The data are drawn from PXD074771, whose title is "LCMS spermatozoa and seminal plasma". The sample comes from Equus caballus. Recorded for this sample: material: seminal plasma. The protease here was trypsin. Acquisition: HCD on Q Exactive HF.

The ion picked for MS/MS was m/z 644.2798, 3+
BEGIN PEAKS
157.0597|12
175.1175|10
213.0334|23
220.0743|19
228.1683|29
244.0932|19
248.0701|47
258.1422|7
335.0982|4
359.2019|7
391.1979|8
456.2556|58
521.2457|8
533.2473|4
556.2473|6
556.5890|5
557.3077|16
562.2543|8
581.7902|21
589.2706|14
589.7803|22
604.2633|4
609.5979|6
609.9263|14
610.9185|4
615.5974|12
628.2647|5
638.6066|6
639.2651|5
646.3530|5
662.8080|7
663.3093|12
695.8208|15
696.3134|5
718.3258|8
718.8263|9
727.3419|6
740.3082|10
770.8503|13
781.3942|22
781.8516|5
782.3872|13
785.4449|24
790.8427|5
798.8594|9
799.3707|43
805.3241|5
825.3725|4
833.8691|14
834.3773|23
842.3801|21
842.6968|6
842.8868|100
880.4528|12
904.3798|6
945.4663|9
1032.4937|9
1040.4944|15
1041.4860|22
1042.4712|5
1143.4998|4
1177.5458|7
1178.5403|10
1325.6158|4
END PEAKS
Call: SC[+57.0215]SGSQFHC[+57.0215]VHSTPPSR (99%)
Modifications: carbamidomethylation on C2 and carbamidomethylation on C9 | Formula: C78H119N27O27S2 | Calculated monoisotopic mass: 1929.8210 Da | Error: -1.8 ppm | Bond coverage: 11 of 16 | Species: Equus caballus | Neutral mass: 1929.818 Da | Stretches of unproven order: S1-C2, G4-Q6, H11-S12, P15-S16
Peak identities: 175.1175 y1; 220.0743 a2; 248.0701 b2; 335.0982 b3; 359.2019 y3; 391.1979 y7++; 456.2556 y4; 557.3077 y5; 589.2706 y10++; 638.6066 precursor-NH3+++; 662.8080 y11++; 718.3258 y12-NH3++; 718.8263 y12-NH3++ M+1; 781.3942 y7; 798.8594 y14++; 833.8691 y15-NH3++; 834.3773 y15-NH3++ M+1; 842.3801 y15++; 880.4528 y8; 1040.4944 y9; 1177.5458 y10